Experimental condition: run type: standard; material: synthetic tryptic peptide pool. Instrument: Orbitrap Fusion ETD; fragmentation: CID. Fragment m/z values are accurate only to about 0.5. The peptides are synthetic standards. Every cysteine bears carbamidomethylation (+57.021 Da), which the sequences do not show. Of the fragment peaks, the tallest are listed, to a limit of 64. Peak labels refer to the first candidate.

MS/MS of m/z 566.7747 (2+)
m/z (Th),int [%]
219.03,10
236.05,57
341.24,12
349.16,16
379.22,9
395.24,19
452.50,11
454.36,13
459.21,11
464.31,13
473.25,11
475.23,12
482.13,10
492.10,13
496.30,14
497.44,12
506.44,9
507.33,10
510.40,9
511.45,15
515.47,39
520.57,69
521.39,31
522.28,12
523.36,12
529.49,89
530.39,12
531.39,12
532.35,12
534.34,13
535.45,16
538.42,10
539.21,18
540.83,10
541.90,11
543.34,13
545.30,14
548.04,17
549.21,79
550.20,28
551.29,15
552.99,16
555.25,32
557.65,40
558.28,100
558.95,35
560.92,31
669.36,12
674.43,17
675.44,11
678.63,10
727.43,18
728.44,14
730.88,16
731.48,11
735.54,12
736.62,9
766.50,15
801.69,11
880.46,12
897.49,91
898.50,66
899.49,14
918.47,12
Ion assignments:
y2+ 236.05
y3+ 349.16
y9++ 510.40
b9++ 529.49
prec-H2O++ 557.65
b6+ 727.43
b8-NH3+ 880.46
b8+ 897.49
b8+ 13C 898.50
Candidate peptides:
* LDLRDNGLCG (prob. 99%)
Modifications: only the fixed ones
Calculated monoisotopic mass: 1131.5343 Da
Precursor error: +0.5 ppm
Precursor neutral mass: 1131.535 Da